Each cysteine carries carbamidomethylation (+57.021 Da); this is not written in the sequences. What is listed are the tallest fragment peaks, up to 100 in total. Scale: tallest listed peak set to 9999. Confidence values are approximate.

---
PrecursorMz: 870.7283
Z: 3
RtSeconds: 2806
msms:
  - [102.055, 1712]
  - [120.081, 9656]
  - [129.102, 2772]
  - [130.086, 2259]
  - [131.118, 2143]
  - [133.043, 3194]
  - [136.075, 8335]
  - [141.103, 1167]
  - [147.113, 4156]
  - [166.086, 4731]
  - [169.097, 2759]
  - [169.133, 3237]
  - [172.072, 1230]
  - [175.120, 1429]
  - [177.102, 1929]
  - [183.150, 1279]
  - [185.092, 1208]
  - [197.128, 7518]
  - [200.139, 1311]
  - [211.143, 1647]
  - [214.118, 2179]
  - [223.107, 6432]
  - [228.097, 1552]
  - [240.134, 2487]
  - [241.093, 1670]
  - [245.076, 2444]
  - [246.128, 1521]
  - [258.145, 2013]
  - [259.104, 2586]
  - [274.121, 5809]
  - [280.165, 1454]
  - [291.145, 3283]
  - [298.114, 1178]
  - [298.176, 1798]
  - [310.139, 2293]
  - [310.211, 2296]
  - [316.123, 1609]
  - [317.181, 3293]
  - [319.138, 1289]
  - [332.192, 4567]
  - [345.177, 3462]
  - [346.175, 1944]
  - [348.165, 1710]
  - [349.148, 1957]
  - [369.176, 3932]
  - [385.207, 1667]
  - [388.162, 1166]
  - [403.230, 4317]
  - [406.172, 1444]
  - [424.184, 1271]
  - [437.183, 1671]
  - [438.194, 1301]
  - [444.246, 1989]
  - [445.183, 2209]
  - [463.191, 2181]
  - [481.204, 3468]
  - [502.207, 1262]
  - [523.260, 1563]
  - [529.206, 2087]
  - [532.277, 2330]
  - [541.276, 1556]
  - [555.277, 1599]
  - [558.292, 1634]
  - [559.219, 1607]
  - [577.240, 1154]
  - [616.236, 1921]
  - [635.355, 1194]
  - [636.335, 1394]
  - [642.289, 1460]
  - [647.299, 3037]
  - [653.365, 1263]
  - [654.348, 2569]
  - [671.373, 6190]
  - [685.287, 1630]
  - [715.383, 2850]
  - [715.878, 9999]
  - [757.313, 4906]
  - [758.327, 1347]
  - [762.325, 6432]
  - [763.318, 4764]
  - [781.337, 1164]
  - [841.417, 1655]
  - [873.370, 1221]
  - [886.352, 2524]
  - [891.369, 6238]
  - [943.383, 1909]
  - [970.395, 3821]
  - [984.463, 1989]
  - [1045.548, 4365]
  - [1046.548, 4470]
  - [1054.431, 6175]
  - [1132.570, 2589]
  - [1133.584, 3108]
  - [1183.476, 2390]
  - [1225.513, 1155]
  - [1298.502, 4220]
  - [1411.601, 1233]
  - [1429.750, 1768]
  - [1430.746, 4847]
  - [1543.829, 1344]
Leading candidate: STGVVNIPAAECLDEYEDDEAGQK (high)
Molecular formula: C108H168N28O45S; Theoretical neutral mass: 2609.1439 Da; Precursor error: +7.3 ppm; Intensity explained: 38%; Bonds covered: 15 of 23; From protein: PRKC apoptosis WT1 regulator protein (PAWR, Q96IZ0); Protein's organism: Homo sapiens; Observed mass: 2609.163 Da; Residues the ladder does not order: S1-V4, P8-A9, A10-L13, G22-Q23
Identified fragments:
* 147.113 = y1
* 332.192 = y3
* 403.230 = y4
* 532.277 = y5
* 647.299 = y6
* 762.325 = y7
* 891.369 = y8
* 1054.431 = y9
* 1183.476 = y10
* 1298.502 = y11
* 886.352 = y15²⁺
* 970.395 = y17²⁺
* 345.177 = b4
* 444.246 = b5
* 558.292 = b6
* 671.373 = b7
* 129.102 = y1-H2O
* 130.086 = y1-NH3
* 258.145 = y2-NH3
* 437.183 = y8-H2O²⁺
* 228.097 = b3-H2O
* 653.365 = b7-H2O
* 654.348 = b7-NH3
* 317.181 = a4
* 240.134 = PAA internal
* 369.176 = PAAE internal
* 529.206 = PAAEC internal
* 642.289 = PAAECL internal
* 102.055 = immonium E
* 133.043 = immonium C(cam)
* 136.075 = immonium Y

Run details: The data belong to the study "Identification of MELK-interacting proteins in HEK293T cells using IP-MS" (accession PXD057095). Origin (species): Homo sapiens. Recorded for this sample: strain: HEK293T; material: cell lysate; extract: anti-FLAG immunoprecipitate, 3×FLAG peptide eluate; time: 48 h after transfection. Proteolytic enzyme: trypsin. Spectra from Q Exactive HF, fragmentation method HCD.